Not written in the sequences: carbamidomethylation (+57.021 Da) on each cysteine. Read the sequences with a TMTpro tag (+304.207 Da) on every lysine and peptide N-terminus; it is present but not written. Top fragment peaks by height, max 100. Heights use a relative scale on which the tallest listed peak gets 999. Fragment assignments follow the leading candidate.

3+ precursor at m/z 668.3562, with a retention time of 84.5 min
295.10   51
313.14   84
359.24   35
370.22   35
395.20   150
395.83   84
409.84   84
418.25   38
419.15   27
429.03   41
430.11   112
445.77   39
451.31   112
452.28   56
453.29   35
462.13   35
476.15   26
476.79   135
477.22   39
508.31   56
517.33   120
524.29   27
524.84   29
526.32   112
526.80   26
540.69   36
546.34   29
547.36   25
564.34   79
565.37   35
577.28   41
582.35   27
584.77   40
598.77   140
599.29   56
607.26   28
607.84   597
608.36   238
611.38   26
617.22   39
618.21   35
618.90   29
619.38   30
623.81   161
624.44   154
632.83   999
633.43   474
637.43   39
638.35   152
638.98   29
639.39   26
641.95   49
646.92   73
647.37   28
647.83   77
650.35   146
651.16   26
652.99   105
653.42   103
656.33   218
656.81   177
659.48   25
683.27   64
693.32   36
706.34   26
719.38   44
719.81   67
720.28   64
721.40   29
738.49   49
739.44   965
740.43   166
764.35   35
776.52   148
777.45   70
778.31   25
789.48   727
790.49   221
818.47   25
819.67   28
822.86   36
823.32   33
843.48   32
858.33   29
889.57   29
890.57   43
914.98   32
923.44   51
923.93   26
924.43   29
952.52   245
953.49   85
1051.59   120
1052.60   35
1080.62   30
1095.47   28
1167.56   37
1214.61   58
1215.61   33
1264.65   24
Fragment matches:
632.83 y11++
739.44 b4
789.48 y7
607.84 b8++
952.52 y8
790.49 y7 isotope
656.33 b9++
740.43 b4 isotope
623.81 y11-H2O++
638.35 b3
395.20 y7++
598.77 b8-H2O++
476.79 y8++
1051.59 b7
517.33 b7-H2O++
526.32 b7++
953.49 y8 isotope
1214.61 b8
923.44 b6
577.28 y5
1167.56 y10
359.24 y3
1052.60 b7 isotope
1215.61 b8 isotope
1080.62 y9
818.47 b5-H2O
1264.65 y11
Sequences that fit:
1. YGLTPSQYPDFAALR | very high, 99%
Modified residues: only the fixed ones | Formula: C87[13C]7H140N20[15N]2O26 | Theoretical neutral mass: 2002.0485 Da | Error: -0.8 ppm | Explained intensity: 57% | Bonds covered: 9 of 14

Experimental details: Sample organism: Streptomyces formicae. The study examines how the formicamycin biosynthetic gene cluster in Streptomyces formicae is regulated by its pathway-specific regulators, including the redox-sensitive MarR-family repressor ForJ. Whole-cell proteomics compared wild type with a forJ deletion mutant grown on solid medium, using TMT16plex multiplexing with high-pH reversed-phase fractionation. The sample: material: whole-cell biomass; medium: SFM agar; time: 5 days growth. Digested with trypsin. The measurements used Orbitrap Eclipse as the mass spectrometer and CID for fragmentation. Fragment masses are of low resolution, good to about 0.5 m/z.